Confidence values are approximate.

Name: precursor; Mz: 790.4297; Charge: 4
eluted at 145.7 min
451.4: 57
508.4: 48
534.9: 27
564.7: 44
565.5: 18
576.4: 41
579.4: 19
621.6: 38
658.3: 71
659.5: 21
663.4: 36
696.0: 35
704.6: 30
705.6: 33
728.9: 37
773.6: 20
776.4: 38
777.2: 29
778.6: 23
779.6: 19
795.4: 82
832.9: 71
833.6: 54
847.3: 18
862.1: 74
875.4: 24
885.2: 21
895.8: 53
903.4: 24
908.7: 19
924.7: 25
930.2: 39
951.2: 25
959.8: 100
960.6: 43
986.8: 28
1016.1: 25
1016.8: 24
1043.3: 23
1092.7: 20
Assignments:
576.4  y(5)
663.4  y(6)
776.4  y(7)
847.3  y(8)
875.4  y(16)²⁺
534.9  b(4)²⁺
705.6  b(7)²⁺
930.2  b(11)²⁺
986.8  b(12)²⁺
1043.3  b(13)²⁺
1092.7  b(14)²⁺
Potential peptides: {"[TMTpro]-DESK[TMTpro]PPFSYAQLIVQAISSAQDR": "90%"}
Modifications: a TMTpro tag on the N-terminus and a TMTpro tag on K4
Formula: C128[13C]14H226N32[15N]4O44
Source protein: Forkhead box protein K1 (FOXK1, P85037)
Protein positions: 302-324
Neutral mass: 3157.690 Da

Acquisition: This sample is of Homo sapiens origin. The digestion used trypsin. The instrument was Orbitrap Fusion Lumos, and the fragmentation method was CID. Low-resolution MS/MS; allow 0.5 m/z on fragment masses.